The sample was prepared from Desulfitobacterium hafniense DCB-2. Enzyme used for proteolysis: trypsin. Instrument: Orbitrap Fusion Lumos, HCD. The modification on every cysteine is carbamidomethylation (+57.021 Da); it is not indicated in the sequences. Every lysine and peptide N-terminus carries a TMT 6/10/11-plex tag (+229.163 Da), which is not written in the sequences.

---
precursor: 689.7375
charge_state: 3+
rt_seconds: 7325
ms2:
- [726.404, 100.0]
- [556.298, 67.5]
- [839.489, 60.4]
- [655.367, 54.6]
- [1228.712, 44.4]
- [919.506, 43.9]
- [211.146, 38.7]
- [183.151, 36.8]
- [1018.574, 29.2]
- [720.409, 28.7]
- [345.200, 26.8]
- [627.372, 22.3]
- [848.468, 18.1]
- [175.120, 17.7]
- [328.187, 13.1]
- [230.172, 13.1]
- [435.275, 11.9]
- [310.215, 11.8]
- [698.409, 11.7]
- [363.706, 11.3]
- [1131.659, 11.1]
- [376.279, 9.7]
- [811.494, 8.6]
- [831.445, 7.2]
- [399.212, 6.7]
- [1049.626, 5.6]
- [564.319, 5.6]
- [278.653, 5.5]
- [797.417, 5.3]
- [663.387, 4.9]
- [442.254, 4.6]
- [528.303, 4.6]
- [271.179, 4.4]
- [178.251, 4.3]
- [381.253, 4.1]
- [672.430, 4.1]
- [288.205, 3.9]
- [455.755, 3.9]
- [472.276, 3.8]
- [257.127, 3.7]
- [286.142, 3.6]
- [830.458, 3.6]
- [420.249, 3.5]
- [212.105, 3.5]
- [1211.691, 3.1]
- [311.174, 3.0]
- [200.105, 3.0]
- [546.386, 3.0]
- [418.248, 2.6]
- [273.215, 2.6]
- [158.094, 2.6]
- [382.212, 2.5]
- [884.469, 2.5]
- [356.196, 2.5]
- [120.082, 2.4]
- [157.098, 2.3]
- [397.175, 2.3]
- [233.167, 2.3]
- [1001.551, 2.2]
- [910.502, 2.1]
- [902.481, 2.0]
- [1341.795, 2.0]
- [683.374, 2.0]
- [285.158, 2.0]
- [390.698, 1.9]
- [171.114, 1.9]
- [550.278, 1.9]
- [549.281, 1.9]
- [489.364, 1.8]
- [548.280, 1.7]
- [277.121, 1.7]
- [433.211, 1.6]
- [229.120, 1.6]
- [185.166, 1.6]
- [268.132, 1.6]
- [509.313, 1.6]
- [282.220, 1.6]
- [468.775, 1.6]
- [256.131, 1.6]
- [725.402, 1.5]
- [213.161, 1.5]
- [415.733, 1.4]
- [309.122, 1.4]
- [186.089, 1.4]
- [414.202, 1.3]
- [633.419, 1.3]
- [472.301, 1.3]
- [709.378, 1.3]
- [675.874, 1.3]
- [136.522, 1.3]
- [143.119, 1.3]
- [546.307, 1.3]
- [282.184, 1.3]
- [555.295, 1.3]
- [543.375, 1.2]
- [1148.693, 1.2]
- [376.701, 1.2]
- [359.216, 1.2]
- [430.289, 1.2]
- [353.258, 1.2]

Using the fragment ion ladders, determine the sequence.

Precursor m/z 689.7375, charge 3+, neutral mass 2066.191 Da.

y-ion ladder, read starting at the C-terminus, from H2O plus a proton (19.018):
y1 175.120: +156.102 = R
y2 288.205: +113.085 = L/I
y3 435.275: +147.070 = F
y4 564.319: +129.044 = E
y5 663.387: +99.068 = V
y6 720.409: +57.022 = G
y7 848.468: +128.059 = Q
y8 919.506: +71.038 = A
y9 1018.574: +99.068 = V
y10 1131.659: +113.085 = L/I
y11 1228.712: +97.053 = P
y12 1341.795: +113.083 = L/I
What remains between the final y ion and the whole peptide (MH+)? 725.40 = an unassigned stretch

b ions, from the N-terminus, starting at a proton (1.007):
b1 345.200: +344.193 = D with the terminal +229.16
b2 442.254: +97.054 = P
b3 556.298: +114.044 = N
b4 655.367: +99.069 = V
b5 726.404: +71.037 = A
b6 839.489: +113.085 = L/I
b8 1049.626: +210.137 = a gap (could be L/I + P, in either order)
b9 1148.693: +99.067 = V

matched_peptide = DPNVALPLVAQGVEFLR; calculated_mass = 2066.173 Da. The ladders do not distinguish L from I.

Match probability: 0.99
Interpreted peaks: imm. F (120.082) | internal-VA-CO (143.119) | internal-GV (157.098) | y1-NH3 (158.094) | internal-VA (171.114) | y1 (175.120) | internal-LP-CO (183.151) | internal-LV-CO (185.166) | internal-QG (186.089) | internal-AQ (200.105) | internal-LP (211.146) | internal-PN (212.105) | internal-LV (213.161) | internal-VE (229.120) | whole tag (230.172) | internal-AQG (257.127) | internal-GVE-H2O (268.132) | y2-NH3 (271.179) | internal-EF (277.121) | internal-ALP (282.184) | internal-NVA (285.158) | internal-GVE (286.142) | y2 (288.205) | internal-PLV (310.215) | internal-PNV (311.174) | b1 (345.200) | internal-VAQG (356.196) | internal-VALP (381.253) | internal-PNVA (382.212) | internal-QGVE (414.202) | y7-H2O^2+ (415.733) | y3-NH3 (418.248) | internal-GVEF (433.211) | y3 (435.275) | b2 (442.254) | internal-PLVAQ (509.313) | a3 (528.303) | y4-H2O (546.307) | b3 (556.298) | y4 (564.319) | a4 (627.372) | b4 (655.367) | y5 (663.387) | y13-NH3^2+ (698.409) | b5-NH3 (709.378) | y6 (720.409) | b5 (726.404) | a6 (811.494) | y7-H2O (830.458) | y7-NH3 (831.445) | b6 (839.489) | y7 (848.468) | y8-NH3 (902.481) | y8 (919.506) | y9-NH3 (1001.551) | y9 (1018.574) | b8 (1049.626) | y10 (1131.659) | b9 (1148.693) | y11-NH3 (1211.691) | y11 (1228.712) | y12 (1341.795)